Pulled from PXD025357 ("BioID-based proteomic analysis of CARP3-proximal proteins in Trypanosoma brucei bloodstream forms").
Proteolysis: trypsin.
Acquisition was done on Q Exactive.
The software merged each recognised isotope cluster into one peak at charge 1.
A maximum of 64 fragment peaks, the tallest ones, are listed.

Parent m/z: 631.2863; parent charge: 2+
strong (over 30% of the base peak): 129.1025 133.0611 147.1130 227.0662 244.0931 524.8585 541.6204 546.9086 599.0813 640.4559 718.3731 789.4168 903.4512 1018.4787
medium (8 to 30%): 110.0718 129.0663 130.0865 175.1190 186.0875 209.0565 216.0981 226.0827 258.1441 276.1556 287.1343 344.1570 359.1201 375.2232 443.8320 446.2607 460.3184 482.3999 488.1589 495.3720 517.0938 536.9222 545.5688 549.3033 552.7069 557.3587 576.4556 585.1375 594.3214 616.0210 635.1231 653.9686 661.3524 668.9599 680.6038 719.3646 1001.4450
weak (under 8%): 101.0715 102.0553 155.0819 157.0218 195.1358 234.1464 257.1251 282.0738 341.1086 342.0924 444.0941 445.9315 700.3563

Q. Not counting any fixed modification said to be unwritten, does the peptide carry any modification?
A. Modifications to report: none.

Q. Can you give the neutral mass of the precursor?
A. 1260.558 Da. Working: subtract the proton mass 1.00728 from the m/z, then multiply by 2.

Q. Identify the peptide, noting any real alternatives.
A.
1. DQDNAGTNAVEK 99%

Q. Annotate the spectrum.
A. 147.1130 = y1 | 276.1556 = y2 | 375.2232 = y3 | 446.2607 = y4 | 661.3524 = y6 | 718.3731 = y7 | 789.4168 = y8 | 903.4512 = y9 | 1018.4787 = y10 | 244.0931 = b2 | 359.1201 = b3 | 129.1025 = y1-H2O | 130.0865 = y1-NH3 | 258.1441 = y2-H2O | 700.3563 = y7-H2O | 1001.4450 = y10-NH3 | 226.0827 = b2-H2O | 227.0662 = b2-NH3 | 341.1086 = b3-H2O | 342.0924 = b3-NH3 | 216.0981 = a2 | 287.1343 = int(TNA) | 344.1570 = int(NAGT) | 101.0715 = Imm-Q | 102.0553 = Imm-E

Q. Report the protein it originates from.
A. ATP-dependent RNA helicase, putative (Tb04.1D20.850, Q57XZ3), residues 116 to 127.

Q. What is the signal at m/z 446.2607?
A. The peak at m/z 446.2607 comes from y4, that is, the last 4 residues (AVEK), charge 1+.

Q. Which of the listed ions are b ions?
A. b2 and b3.

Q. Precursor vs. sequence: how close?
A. Taking 631.2864 as the calculated m/z, the error equals -0.1 ppm.